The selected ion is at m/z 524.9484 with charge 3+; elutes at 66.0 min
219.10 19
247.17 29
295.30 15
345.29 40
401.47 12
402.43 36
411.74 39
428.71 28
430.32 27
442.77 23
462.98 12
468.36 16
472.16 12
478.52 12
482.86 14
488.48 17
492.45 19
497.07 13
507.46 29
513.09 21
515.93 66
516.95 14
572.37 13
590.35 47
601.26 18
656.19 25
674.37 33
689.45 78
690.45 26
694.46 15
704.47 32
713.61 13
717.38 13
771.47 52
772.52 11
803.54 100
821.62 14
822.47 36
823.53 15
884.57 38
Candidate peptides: {"KIIDDEGIVC[+57.0215]PVSK": 0.90}
Mass error: +0.3 ppm
Bonds covered: 4 of 13
Protein match: Glycine--tRNA ligase (glyQS, A6QHA8)
Location: 128-141
Species: Staphylococcus aureus
Stretches of unproven order: K1-G7, P11-K14
Assigned peaks:
ion	m/z
y4	430.32
y5	590.35
y6	689.45
y6++	345.29
b7	771.47
b8	884.57
b8++	442.77
b9++	492.45
b10++ or y5-H2O	572.37
y6 iso1	690.45
b7 iso1	772.52

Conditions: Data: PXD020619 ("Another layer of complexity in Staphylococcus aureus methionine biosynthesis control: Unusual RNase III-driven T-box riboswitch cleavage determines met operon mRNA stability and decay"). The biological material was derived from Staphylococcus aureus subsp. aureus str. Newman. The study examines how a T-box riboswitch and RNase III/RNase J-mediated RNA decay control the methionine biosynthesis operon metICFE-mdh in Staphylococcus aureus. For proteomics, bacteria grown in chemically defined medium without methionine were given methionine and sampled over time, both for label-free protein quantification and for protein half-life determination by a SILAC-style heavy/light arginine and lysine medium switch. Protein digestion was performed with trypsin. Fragmentation type: CID. The fragment scans are low resolution (about ±0.5 m/z).